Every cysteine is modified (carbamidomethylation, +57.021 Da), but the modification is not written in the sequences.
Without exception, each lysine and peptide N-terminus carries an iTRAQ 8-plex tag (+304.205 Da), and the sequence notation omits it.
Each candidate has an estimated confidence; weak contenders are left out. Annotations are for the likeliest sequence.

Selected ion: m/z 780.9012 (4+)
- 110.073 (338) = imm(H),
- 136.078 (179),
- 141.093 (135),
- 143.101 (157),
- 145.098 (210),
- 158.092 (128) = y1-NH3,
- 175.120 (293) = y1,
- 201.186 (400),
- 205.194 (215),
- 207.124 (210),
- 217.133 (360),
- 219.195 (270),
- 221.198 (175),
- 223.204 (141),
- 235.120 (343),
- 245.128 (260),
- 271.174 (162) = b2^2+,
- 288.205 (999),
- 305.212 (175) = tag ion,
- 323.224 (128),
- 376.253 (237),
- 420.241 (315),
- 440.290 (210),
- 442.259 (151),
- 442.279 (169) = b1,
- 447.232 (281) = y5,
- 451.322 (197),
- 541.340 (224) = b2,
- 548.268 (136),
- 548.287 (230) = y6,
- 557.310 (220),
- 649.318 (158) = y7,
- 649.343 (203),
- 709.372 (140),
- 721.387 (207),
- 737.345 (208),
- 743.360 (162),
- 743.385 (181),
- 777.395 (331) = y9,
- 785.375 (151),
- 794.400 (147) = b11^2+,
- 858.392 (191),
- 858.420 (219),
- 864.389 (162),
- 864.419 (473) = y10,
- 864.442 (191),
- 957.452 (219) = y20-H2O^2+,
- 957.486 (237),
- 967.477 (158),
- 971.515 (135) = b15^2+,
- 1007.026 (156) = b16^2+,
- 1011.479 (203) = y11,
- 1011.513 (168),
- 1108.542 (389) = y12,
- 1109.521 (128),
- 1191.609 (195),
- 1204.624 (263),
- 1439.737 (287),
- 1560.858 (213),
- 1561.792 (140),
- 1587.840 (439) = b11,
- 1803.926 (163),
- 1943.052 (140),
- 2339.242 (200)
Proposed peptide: HVVFTAETHNFPTGVAPFSGATTGTGGR [good]
Formula: C132[13C]7H210N39[15N]O42
Calculated monoisotopic mass: 3119.5732 Da
Mass error: +0.8 ppm
Matched intensity: 32%
Bond coverage: 12 of 27
Taxon: Felis catus
Order taken from the database: V3-F11, P12-V15, G20-A21, G24-G27

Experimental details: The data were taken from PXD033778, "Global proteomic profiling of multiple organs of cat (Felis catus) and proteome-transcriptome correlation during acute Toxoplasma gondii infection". The sample analysed here came from Felis catus. Recorded for this sample: time: 7 days post-infection. Peptides were generated by digestion with trypsin. Instrument for these spectra: TripleTOF 5600.